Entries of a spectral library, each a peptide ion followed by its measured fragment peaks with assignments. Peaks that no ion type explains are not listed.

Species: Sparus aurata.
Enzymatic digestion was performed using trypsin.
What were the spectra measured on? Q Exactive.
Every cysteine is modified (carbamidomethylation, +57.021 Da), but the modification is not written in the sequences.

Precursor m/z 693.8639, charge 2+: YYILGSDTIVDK
129.102,423 = y1-H2O
130.086,118 = y1-NH3
136.075,1000 = immonium Y
143.117,40 = internal LG-CO
147.112,235 = y1
171.112,42 = internal LG
187.143,71 = internal TI-CO
199.180,105 = internal IL-CO
215.138,105 = internal TI
227.174,53 = internal IL
249.159,85 = internal YI-CO
262.138,94 = y2
277.153,63 = internal YI
299.138,912 = a2
327.132,766 = b2
361.133,45 = internal GSDT
361.207,119 = y3
440.216,156 = b3
474.290,46 = y4
575.338,66 = y5
777.395,47 = y7
834.416,424 = y8
947.500,414 = y9
1060.584,209 = y10
Certainty: very high, 99%

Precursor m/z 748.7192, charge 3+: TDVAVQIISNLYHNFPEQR
171.112,362 = internal VA
173.128,152 = internal IS-CO
175.118,464 = y1
189.086,281 = a2
199.107,144 = internal PE-CO
199.179,239 = internal II-CO
200.138,122 = internal VQ-CO
201.122,232 = internal IS
202.081,130 = internal SN
214.154,227 = internal QI-CO
217.081,1000 = b2
227.101,151 = internal PE
227.174,130 = internal II
228.133,346 = internal VQ
242.148,251 = internal QI
286.138,147 = internal DVA
288.154,111 = a3
298.138,151 = b3-H2O
299.170,292 = internal AVQ
303.176,366 = y2
315.164,166 = internal ISN
316.148,984 = b3
341.216,174 = internal VQI
369.174,144 = b4-H2O
387.185,665 = b4
412.253,149 = internal AVQI
464.222,120 = y7 2+
486.253,125 = b5
529.270,577 = y4
659.317,111 = y10 2+
676.338,327 = y5
702.832,286 = y11 2+
759.374,451 = y12 2+
790.380,525 = y6
815.915,330 = y13 2+
870.938,208 = y14-H2O 2+
871.434,477 = y14-NH3 2+
879.945,338 = y14 2+
927.437,793 = y7
929.481,199 = y15 2+
964.999,197 = y16 2+
1090.501,624 = y8
1203.586,178 = y9
1317.629,172 = y10
1404.659,507 = y11
1517.743,254 = y12
Certainty: very high, 99%

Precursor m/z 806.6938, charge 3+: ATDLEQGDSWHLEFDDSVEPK
173.091,150 = b2
199.070,64 = internal TD-H2O
201.123,431 = internal DL-CO
215.138,133 = internal LE-CO
217.081,131 = internal TD
226.154,167 = y2-H2O
229.117,201 = internal DL
243.133,121 = internal LE
244.165,1000 = y2
270.107,423 = b3-H2O
288.118,501 = b3
355.196,285 = y3-H2O
358.160,88 = internal DLE
373.207,179 = y3
401.202,92 = b4
559.306,117 = y5
674.330,123 = y6
880.888,258 = y15 2+
935.913,65 = y16-H2O 2+
936.406,367 = y16-NH3 2+
944.923,121 = y16 2+
1000.433,139 = y17-H2O 2+
1009.436,141 = y17 2+
1009.939,218 = y17 2+ iso1
1065.465,163 = y9
1065.982,105 = y18 2+
1066.478,231 = y18 2+ iso1
1123.497,121 = y19 2+
1178.552,175 = y10
1315.613,138 = y11
Certainty: very high, 99%

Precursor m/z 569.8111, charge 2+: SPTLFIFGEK
84.044,250 = immonium E-H2O
84.081,305 = immonium K-NH3
86.096,1000 = immonium L/I
102.055,103 = immonium E
120.080,406 = immonium F
129.102,514 = y1-H2O
130.086,129 = y1-NH3
147.112,263 = y1
157.096,549 = a2
171.112,126 = internal PT-CO
181.096,70 = internal PT-H2O
185.091,386 = b2
187.143,192 = internal TL-CO
197.127,112 = internal TL-H2O
199.106,120 = internal PT
215.138,130 = internal TL
233.163,102 = internal LF-CO
258.143,90 = a3
261.156,151 = internal LF
268.127,208 = b3-H2O
276.153,45 = y2
286.138,165 = b3
294.180,49 = internal PTL-H2O
312.189,41 = internal PTL
333.174,238 = y3
334.138,41 = internal FGE
344.195,40 = internal TLF-H2O
362.205,87 = internal TLF
381.210,59 = b4-H2O
399.221,57 = b4
459.257,36 = internal PTLF
468.761,40 = y8-H2O 2+
480.242,357 = y4
526.291,180 = y9 2+
593.326,206 = y5
740.392,550 = y6
853.476,307 = y7
954.522,342 = y8
Certainty: very high, 99%